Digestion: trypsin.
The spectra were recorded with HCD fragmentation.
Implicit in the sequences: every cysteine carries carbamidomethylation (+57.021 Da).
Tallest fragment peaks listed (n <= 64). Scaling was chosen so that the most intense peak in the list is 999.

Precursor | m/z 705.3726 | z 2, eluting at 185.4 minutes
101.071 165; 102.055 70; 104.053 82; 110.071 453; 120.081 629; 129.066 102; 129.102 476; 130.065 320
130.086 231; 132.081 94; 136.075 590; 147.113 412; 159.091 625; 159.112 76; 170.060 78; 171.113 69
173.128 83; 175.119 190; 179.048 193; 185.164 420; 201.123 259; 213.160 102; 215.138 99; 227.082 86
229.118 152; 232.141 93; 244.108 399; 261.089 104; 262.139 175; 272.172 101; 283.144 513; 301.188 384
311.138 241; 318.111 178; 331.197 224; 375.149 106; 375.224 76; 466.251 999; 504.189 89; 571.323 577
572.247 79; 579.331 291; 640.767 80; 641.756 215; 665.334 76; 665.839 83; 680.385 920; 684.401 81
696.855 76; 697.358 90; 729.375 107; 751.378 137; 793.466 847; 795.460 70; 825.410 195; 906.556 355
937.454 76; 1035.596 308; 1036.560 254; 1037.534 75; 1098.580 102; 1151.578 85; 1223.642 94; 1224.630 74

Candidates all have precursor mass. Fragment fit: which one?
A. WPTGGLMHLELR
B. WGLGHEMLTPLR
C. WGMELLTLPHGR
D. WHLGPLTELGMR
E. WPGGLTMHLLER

Best fit: C

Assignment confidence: 99%
Marked peaks:
- 102.055: imm(E)
- 104.053: imm(M)
- 110.071: imm(H)
- 159.091: imm(W)
- 175.119: y1
- 232.141: y2
- 244.108: b2
- 318.111: int. GME
- 375.149: b3
- 466.251: y4
- 504.189: b4
- 579.331: y5
- 680.385: y6
- 696.855: prec-NH3^2
- 697.358: prec-NH3^2 13C
- 793.466: y7
- 906.556: y8
- 1035.596: y9
- 1223.642: y11